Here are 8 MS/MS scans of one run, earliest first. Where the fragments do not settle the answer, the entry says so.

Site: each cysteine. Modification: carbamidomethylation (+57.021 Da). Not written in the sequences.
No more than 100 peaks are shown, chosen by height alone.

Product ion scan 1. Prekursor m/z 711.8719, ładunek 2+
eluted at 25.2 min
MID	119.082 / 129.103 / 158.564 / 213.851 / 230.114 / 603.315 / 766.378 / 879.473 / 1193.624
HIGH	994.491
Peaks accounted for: 603.315 y5 | 766.378 y6 | 879.473 y7 | 994.491 y8 | 1193.624 y10 | 230.114 b2
Hits: {"TQAKDLYAQTQR": "probable"}
Modifications: none | Calculated monoisotopic mass: 1421.7263 Da | Matched intensity: 69% | Protein: Uncharacterized protein (MLI01_31970, A0A4Y4BC04) | Protein positions: 62-73 | Stretches of unproven order: T1-Q2, A3-K4, A8-R12

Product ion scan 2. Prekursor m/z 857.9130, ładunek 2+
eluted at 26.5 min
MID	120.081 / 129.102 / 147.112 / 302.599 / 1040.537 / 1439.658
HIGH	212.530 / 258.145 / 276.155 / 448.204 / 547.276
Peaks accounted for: 147.112 y1 | 276.155 y2 | 448.204 y4 | 547.276 y5 | 1040.537 y10 | 1439.658 b15 | 129.102 y1-H2O | 258.145 y2-H2O | 120.081 imm F
Hits: {"FNGGNNAGHTVVVGDEK": "probable"}
Modifications: none | Calculated monoisotopic mass: 1713.8071 Da | Matched intensity: 81% | Stretches of unproven order: F1-A7, G8-V12, G14-D15

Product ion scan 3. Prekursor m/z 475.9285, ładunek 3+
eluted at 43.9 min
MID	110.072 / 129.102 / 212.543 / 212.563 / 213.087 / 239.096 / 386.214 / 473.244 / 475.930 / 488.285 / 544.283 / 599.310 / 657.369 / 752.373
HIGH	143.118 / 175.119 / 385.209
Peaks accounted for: 175.119 y1 | 473.244 y4 | 544.283 y5 | 657.369 y6 | 385.209 b6++ | 475.930 p+++ | 213.087 int PD
Hits: {"RRPFPDLASPNR": "probable"}
Modifications: none | Calculated monoisotopic mass: 1424.7637 Da | Matched intensity: 47% | Protein: DNA polymerase I (polA, A0A4Y4B5C0) | Protein positions: 770-781 | Stretches of unproven order: R1-D6, S9-N11

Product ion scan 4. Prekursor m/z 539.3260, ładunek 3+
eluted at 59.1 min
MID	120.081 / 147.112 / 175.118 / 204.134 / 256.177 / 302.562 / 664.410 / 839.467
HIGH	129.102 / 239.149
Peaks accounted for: 147.112 y1 | 204.134 y2 | 839.467 y8 | 256.177 b2 | 664.410 b6 | 129.102 y1-H2O | 239.149 b2-NH3 | 120.081 b2-NH3++
Hits: {"VRPPLTIGHQLSLGK": "probable"}
Modifications: none | Calculated monoisotopic mass: 1614.9570 Da | Matched intensity: 85% | Stretches of unproven order: V1-R2, P3-T6, G8-L13

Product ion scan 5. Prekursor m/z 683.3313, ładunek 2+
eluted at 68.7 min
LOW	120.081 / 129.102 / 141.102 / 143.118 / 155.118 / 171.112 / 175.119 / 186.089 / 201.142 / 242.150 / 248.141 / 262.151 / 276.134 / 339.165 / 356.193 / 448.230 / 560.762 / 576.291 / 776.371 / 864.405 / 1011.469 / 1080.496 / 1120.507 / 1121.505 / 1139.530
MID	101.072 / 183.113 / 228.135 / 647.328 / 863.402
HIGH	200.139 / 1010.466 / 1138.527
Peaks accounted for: 175.119 y1 | 262.151 y2 | 448.230 y3 | 576.291 y4 | 647.328 y5 | 776.371 y6 | 863.402 y7 | 1010.466 y8 | 1138.527 y9 | 228.135 b2 | 356.193 b3 | 1120.507 y9-H2O | 1121.505 y9-NH3 | 560.762 y9-H2O++ | 339.165 b3-NH3 | 200.139 a2 | 242.150 int IQ | 248.141 int QF-CO | 276.134 int QF | 101.072 imm Q | 120.081 imm F | 201.142 a2 isotope | 864.405 y7 isotope | 1011.469 y8 isotope | 1139.530 y9 isotope
Hits: {"NIQFSEAQWSR": "secure"}
Modifications: none | Calculated monoisotopic mass: 1364.6473 Da | Matched intensity: 90% | Stretches of unproven order: N1-I2

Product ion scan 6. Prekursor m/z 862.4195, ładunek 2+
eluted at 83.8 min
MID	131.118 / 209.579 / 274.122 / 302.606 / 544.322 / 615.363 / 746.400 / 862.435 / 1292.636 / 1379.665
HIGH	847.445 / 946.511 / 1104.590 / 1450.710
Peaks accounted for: 544.322 y5 | 615.363 y6 | 746.400 y7 | 847.445 y8 | 946.511 y9 | 1104.590 y11 | 1292.636 y13 | 1379.665 y14 | 1450.710 y15 | 274.122 b2
Hits: {"LCASGMSAVTMAAQAVR": "secure"}
Modifications: only the fixed ones | Calculated monoisotopic mass: 1722.8215 Da | Matched intensity: 79% | Stretches of unproven order: L1-C2, G5-M6, S7-A8, A13-R17

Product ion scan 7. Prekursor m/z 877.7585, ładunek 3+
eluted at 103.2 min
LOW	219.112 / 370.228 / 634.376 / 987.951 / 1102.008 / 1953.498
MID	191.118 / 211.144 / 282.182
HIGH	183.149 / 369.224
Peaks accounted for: 369.224 y3 | 634.376 y5 | 1102.008 y19++ | 219.112 b2 | 191.118 a2 | 183.149 int PL-CO | 211.144 int PL | 282.182 int APL | 370.228 y3 isotope
Hits: {"FAPLASAFGDIECNGFWNHKPPR": "uncertain"}

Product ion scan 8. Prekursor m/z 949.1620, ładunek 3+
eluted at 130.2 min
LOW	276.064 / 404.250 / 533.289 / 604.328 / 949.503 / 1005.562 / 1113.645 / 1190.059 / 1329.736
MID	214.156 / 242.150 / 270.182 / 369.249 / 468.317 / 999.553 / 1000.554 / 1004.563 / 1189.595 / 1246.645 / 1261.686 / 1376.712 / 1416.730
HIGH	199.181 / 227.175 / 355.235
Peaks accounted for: 404.250 y4 | 533.289 y5 | 604.328 y6 | 1004.563 y10 | 1261.686 y12 | 1376.712 y13 | 1189.595 y21++ | 227.175 b2 | 355.235 b3 | 468.317 b4 | 199.181 a2 | 214.156 int LQ-CO | 242.150 int LQ | 276.064 int CD | 1005.562 y10 isotope
Hits: {"ILQLCDWAQDLLDEKTSVLAESVAK": "probable"}
Modifications: only the fixed ones | Calculated monoisotopic mass: 2844.4579 Da | Matched intensity: 68% | Protein: Uncharacterized protein (NMQ05_11275, A0ACD4B225) | Protein positions: 98-122 | Stretches of unproven order: C5-L12, E14-K15, T16-L19, S22-K25

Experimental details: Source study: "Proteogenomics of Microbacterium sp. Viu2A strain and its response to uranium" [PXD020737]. The sample under study is from Microbacterium sp. Sample conditions: strain: Viu2A. The peptides come from proteins digested with trypsin. Spectra from Q Exactive HF.